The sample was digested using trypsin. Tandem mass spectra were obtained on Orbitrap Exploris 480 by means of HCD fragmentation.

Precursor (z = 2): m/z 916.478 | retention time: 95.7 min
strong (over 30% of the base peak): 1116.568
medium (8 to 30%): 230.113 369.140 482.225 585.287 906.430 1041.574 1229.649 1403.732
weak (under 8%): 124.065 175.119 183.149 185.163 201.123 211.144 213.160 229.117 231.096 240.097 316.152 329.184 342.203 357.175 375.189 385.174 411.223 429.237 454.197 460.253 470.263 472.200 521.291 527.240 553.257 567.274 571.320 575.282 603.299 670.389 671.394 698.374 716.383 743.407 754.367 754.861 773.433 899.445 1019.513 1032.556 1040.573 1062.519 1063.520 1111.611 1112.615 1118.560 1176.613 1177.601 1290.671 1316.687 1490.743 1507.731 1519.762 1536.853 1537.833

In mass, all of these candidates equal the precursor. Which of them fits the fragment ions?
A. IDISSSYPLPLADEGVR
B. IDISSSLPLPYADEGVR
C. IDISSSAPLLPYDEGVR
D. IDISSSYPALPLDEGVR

B.

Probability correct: 0.99
Annotation: 1116.57 -> y10; 906.43 -> y8; 585.29 -> b6-H2O; 1229.65 -> y11; 1403.73 -> y13; 603.30 -> b6; 1316.69 -> y12; 411.22 -> b4-H2O; 1490.74 -> y14; 698.37 -> b7-H2O; 211.14 -> internal LP; 229.12 -> b2; 460.25 -> y4; 201.12 -> a2; 429.24 -> b4; 175.12 -> y1; 1019.51 -> y9; 342.20 -> b3; 575.28 -> y5; 716.38 -> b7; 316.15 -> internal DIS; 375.19 -> internal ISSS; 183.15 -> internal LP-CO